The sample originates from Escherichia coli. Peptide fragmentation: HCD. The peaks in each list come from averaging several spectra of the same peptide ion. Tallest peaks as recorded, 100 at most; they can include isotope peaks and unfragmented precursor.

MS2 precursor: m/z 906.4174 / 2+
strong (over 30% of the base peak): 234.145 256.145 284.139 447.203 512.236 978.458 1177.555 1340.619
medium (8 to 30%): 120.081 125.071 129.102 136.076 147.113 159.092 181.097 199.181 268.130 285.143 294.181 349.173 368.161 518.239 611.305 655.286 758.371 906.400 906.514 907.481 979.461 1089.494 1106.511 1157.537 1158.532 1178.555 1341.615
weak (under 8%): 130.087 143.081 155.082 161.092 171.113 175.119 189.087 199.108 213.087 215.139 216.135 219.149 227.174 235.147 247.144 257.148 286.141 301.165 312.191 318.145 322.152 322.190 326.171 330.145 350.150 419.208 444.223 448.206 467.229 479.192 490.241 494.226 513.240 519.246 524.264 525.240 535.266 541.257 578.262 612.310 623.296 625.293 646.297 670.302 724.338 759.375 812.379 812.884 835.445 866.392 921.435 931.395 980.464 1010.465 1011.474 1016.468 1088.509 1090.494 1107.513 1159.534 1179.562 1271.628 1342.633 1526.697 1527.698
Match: STPWYAQGYFVYDSK 0.99
Modifications: none; Chemical formula: C87H114N18O25; Theoretical neutral mass: 1810.8203 Da; Matched intensity: 73%; Cleavages seen: 13 of 14; Residues whose order the peaks leave open: S1-T2
Interpreted peaks: 120.081: Imm-F, 129.102: y1-H2O, 130.087: y1-NH3, 136.076: Imm-Y, 147.113: y1, 159.092: Imm-W, 161.092: a2, 171.113: internal-TP-CO, 181.097: internal-TP-H2O, 189.087: b2, 199.108: internal-TP, 216.135: y2-H2O, 219.149: internal-FV-CO, 234.145: y2, 235.147: y2 isotope, 247.144: internal-FV, 256.145: internal-PW-CO, 257.148: internal-PW-CO isotope, 268.130: b3-H2O, 284.139: internal-PW, 285.143: internal-PW isotope, 286.141: b3, 322.152: internal-WY-CO, 349.173: y3, 350.150: internal-WY, 368.161: internal-GYF, 447.203: internal-PWY, 448.206: internal-PWY isotope, 467.229: internal-GYFV, 494.226: y4-H2O, 512.236: y4, 513.240: y4 isotope, 518.239: internal-PWYA, 519.246: internal-PWYA isotope, 525.240: internal-FVYD, 611.305: y5, 612.310: y5 isotope, 646.297: internal-PWYAQ, 758.371: y6, 759.375: y6 isotope, 812.379: y13 2+, 812.884: y13 2+ isotope, 921.435: y7, 978.458: y8, 979.461: y8 isotope, 980.464: y8 2nd isotope, 1088.509: y9-H2O, 1089.494: y9-NH3, 1090.494: y9-NH3 isotope, 1106.511: y9, 1107.513: y9 isotope, 1177.555: y10, 1178.555: y10 isotope, 1179.562: y10 2nd isotope, 1340.619: y11, 1341.615: y11 isotope, 1342.633: y11 2nd isotope, 1526.697: y12, 1527.698: y12 isotope